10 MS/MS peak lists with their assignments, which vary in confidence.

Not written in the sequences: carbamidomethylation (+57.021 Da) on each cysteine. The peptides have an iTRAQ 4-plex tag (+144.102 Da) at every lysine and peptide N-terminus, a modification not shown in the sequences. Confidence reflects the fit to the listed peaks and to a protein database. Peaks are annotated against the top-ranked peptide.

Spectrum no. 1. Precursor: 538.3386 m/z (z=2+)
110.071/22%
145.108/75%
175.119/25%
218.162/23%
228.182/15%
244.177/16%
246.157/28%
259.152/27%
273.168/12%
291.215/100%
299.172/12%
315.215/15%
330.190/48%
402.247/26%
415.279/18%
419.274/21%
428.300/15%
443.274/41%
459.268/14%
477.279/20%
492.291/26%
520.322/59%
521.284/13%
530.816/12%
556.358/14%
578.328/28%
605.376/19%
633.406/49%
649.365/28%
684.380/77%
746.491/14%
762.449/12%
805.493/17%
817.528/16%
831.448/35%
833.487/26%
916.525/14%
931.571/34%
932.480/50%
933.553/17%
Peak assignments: {"291.22": "y(1) +K", "419.27": "y(2) +Q", "520.32": "y(3) +T", "633.41": "y(4) +L", "746.49": "y(5) +I", "817.53": "y(6) +A", "259.15": "b(1) +N", "330.19": "b(2) +A", "443.27": "b(3) +I", "556.36": "b(4) +L", "402.25": "y(2)-NH3", "415.28": "a(3)", "145.11": "cleaved tag"}
Candidates, best first:
#1 NAILTQK [high, 99%]
Modified residues: only the fixed ones
Calculated monoisotopic mass: 1074.6641 Da
Error: -1.3 ppm

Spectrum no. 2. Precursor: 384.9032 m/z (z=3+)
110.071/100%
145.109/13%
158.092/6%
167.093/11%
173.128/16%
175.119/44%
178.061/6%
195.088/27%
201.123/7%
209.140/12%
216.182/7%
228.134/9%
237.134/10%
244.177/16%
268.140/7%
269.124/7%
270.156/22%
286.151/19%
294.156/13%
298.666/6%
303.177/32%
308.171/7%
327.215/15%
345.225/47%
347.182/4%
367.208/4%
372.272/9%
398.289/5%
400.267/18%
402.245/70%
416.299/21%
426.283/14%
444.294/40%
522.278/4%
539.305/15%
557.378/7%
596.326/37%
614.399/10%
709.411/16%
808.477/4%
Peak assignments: {"175.12": "y(1) +R", "303.18": "y(2) +Q", "402.25": "y(3) +V", "539.31": "y(4) +H", "270.16": "y(4)++", "596.33": "y(5) +G", "298.67": "y(5)++", "709.41": "y(6) +L", "808.48": "y(7) +V", "244.18": "b(1) +V", "345.23": "b(2) +T", "444.29": "b(3) +V", "557.38": "b(4) +L", "614.40": "b(5) +G", "158.09": "y(1)-NH3", "286.15": "y(2)-NH3", "522.28": "y(4)-NH3", "327.22": "b(2)-H2O", "426.28": "b(3)-H2O", "216.18": "a(1)", "416.30": "a(3)", "167.09": "int GH-CO", "173.13": "int TV-CO", "195.09": "int GH", "201.12": "int TV", "209.14": "int HV-CO", "228.13": "int VQ", "237.13": "int HV", "294.16": "int GHV", "308.17": "int LGH", "110.07": "imm(H)", "145.11": "cleaved tag"}
Candidates, best first:
#1 VTVLGHVQR [high, 99%]
Modified residues: only the fixed ones
Calculated monoisotopic mass: 1151.6897 Da
Error: -1.7 ppm

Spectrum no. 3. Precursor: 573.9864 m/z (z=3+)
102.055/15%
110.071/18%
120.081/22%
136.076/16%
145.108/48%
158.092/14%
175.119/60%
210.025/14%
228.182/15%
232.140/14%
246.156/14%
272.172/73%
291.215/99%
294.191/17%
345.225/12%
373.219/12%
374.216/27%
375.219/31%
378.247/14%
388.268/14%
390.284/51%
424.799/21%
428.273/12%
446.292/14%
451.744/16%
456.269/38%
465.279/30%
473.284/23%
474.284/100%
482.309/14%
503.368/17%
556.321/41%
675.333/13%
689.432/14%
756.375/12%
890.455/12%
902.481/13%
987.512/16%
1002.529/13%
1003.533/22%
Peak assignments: {"291.22": "y(1) +K", "390.28": "y(2) +V", "503.37": "y(3) +L", "689.43": "y(5) +GE", "902.48": "b(7)", "451.74": "b(7)++", "987.51": "y(8)-NH3", "102.06": "imm(E)", "145.11": "cleaved tag"}
Candidates, best first:
#1 RNSLTGEEGELVK [fairly high, 90%]
Modified residues: only the fixed ones
Calculated monoisotopic mass: 1718.9406 Da
Error: -1.9 ppm

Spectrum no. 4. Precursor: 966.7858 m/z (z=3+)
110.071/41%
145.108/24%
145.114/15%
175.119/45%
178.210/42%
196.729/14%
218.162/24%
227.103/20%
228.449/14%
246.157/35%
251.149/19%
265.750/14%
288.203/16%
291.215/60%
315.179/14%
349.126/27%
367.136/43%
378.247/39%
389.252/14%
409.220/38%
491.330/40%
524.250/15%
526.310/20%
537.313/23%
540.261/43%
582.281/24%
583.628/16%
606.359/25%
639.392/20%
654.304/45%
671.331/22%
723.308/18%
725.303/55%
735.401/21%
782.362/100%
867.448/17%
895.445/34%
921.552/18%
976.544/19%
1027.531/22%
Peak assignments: {"175.12": "y(1) +R", "288.20": "y(2) +L", "389.25": "y(3) +T", "526.31": "y(4) +H", "639.39": "y(5) +L", "1027.53": "y(8) +CDI", "246.16": "b(1) +T", "409.22": "b(2) +Y", "540.26": "b(3) +M", "654.30": "b(4) +N", "782.36": "b(5) +Q", "895.45": "b(6) +L", "218.16": "a(1)", "867.45": "a(6)", "227.10": "int PE", "251.15": "int LH", "110.07": "imm(H)", "145.11": "cleaved tag"}
Candidates, best first:
#1 TYMNQLAMNSPEMSECDILHTLR [high, 99%]
Modified residues: only the fixed ones
Calculated monoisotopic mass: 2897.3302 Da
Error: +1.9 ppm

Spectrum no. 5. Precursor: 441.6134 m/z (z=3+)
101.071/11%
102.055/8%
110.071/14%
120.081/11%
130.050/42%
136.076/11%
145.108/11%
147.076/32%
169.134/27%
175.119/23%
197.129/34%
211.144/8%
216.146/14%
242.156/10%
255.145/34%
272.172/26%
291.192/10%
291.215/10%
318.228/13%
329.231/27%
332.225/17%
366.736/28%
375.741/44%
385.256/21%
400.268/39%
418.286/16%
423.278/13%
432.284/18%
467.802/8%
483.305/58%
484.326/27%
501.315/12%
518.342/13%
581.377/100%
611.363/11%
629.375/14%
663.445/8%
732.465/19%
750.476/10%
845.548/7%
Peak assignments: {"175.12": "y(1) +R", "272.17": "y(2) +P", "385.26": "y(3) +I", "484.33": "y(4) +V", "581.38": "y(5) +P", "291.19": "y(5)++", "216.15": "b(1) +A", "329.23": "b(2) +L", "400.27": "b(3) +A", "501.32": "b(4) +T", "629.38": "b(5) +Q", "255.15": "y(2)-NH3", "483.31": "b(4)-H2O", "611.36": "b(5)-H2O", "169.13": "int PV-CO", "197.13": "int PV", "211.14": "int LP", "101.07": "imm(Q)", "145.11": "cleaved tag"}
Candidates, best first:
#1 ALATQLPVIPR [high, 99%]
Modified residues: only the fixed ones
Calculated monoisotopic mass: 1321.8204 Da
Error: -1.5 ppm

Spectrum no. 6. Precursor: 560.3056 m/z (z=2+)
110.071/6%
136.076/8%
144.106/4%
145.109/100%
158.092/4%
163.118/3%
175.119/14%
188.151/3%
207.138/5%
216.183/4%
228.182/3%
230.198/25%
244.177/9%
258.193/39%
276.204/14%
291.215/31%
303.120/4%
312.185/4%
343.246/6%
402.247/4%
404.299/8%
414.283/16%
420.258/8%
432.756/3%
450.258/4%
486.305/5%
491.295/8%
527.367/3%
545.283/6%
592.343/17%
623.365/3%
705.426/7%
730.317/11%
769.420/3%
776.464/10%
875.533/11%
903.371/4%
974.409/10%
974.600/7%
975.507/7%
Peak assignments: {"175.12": "y(1) +R", "158.09": "y(1)-NH3", "188.15": "a(1)", "145.11": "cleaved tag"}
Candidates, best first:
#1 AETSELGLR [low, 60%]

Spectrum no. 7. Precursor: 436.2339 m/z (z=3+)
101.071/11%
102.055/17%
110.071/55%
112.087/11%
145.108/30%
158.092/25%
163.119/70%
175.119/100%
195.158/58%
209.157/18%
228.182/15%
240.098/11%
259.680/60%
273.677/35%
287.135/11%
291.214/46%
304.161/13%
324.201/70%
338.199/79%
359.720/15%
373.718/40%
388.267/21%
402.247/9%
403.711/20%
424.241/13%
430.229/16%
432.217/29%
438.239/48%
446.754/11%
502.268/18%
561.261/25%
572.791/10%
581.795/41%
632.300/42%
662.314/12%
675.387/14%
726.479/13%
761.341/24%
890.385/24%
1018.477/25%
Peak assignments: {"175.12": "y(1) +R", "304.16": "y(2) +E", "432.22": "y(3) +Q", "561.26": "y(4) +E", "632.30": "y(5) +A", "761.34": "y(6) +E", "890.39": "y(7) +E", "209.16": "b(1)++ +K", "273.68": "b(2)++ +E", "675.39": "b(3) +E", "338.20": "b(3)++", "373.72": "b(4)++ +A", "438.24": "b(5)++ +E", "502.27": "b(6)++ +Q", "158.09": "y(1)-NH3", "287.14": "y(2)-NH3", "430.23": "precursor-H2O+++", "101.07": "imm(Q)", "102.06": "imm(E)", "112.09": "imm(R-NH3)", "145.11": "cleaved tag"}
Candidates, best first:
#1 KEEAEQER [high, 99%]
Modified residues: only the fixed ones
Calculated monoisotopic mass: 1305.6768 Da
Error: +2.3 ppm

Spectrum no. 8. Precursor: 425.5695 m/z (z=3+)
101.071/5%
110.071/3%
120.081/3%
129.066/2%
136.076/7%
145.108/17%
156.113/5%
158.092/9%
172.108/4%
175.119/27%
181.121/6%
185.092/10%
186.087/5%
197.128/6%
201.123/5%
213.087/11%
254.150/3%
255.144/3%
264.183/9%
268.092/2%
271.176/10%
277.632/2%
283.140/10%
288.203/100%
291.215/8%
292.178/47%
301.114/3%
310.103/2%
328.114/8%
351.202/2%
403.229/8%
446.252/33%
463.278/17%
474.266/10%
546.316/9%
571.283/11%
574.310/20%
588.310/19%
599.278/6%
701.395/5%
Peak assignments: {"175.12": "y(1) +R", "288.20": "y(2) +L", "403.23": "y(3) +D", "474.27": "y(4) +A", "588.31": "y(5) +N", "701.40": "y(6) +L", "351.20": "y(6)++", "292.18": "b(1) +F", "446.25": "b(3) +PG", "574.31": "b(4) +Q", "158.09": "y(1)-NH3", "271.18": "y(2)-NH3", "571.28": "y(5)-NH3", "264.18": "a(1)", "546.32": "a(4)", "186.09": "int GQ", "283.14": "int PGQ", "301.11": "int NAD", "101.07": "imm(Q)", "120.08": "imm(F)", "145.11": "cleaved tag"}
Candidates, best first:
#1 FPGQLNADLR [high, 99%]
Modified residues: only the fixed ones
Calculated monoisotopic mass: 1273.6901 Da
Error: -2.7 ppm

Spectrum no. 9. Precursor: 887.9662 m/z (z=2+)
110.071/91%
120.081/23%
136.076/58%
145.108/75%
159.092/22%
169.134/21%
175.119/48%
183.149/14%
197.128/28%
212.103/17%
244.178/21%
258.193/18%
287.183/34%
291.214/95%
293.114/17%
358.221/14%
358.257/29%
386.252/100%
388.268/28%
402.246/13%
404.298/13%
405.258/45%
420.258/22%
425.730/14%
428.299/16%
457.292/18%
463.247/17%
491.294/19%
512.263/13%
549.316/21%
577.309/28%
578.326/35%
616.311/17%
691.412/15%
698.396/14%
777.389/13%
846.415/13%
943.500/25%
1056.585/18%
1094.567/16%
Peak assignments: {"291.21": "y(1) +K", "405.26": "y(3) +GG", "846.42": "y(6) +YYD", "258.19": "b(1) +L", "428.30": "b(3) +IG", "136.08": "imm(Y)", "145.11": "cleaved tag"}
Candidates, best first:
#1 LIGLCIDYYDGGK [fairly high, 90%]
Modified residues: only the fixed ones
Calculated monoisotopic mass: 1773.9215 Da
Error: -2.1 ppm

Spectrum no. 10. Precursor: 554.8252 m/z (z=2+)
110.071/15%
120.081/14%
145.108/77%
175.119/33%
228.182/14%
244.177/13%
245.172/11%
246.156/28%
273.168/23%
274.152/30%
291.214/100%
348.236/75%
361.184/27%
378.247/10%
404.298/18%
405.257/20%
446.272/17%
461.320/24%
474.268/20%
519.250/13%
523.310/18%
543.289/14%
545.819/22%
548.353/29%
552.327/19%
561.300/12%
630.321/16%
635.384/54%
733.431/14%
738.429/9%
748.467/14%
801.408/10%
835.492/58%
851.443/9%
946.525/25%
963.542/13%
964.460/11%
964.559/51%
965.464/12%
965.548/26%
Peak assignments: {"291.21": "y(1) +K", "348.24": "y(2) +G", "461.32": "y(3) +I", "548.35": "y(4) +S", "635.38": "y(5) +S", "748.47": "y(6) +L", "835.49": "y(7) +S", "274.15": "b(1) +E", "361.18": "b(2) +S", "474.27": "b(3) +L", "561.30": "b(4) +S", "543.29": "b(4)-H2O", "630.32": "b(5)-H2O", "246.16": "a(1)", "446.27": "a(3)", "545.82": "precursor-H2O++", "145.11": "cleaved tag"}
Candidates, best first:
#1 ESLSSIGK [high, 99%]
Modified residues: only the fixed ones
Calculated monoisotopic mass: 1107.6379 Da
Error: -1.9 ppm

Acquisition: The biological material was derived from Mus musculus. The sample: material: sperm; itraq mix: Cmtm4 knockout and wild type. Proteins were cut into peptides with trypsin. Mass spectrometer: Q Exactive.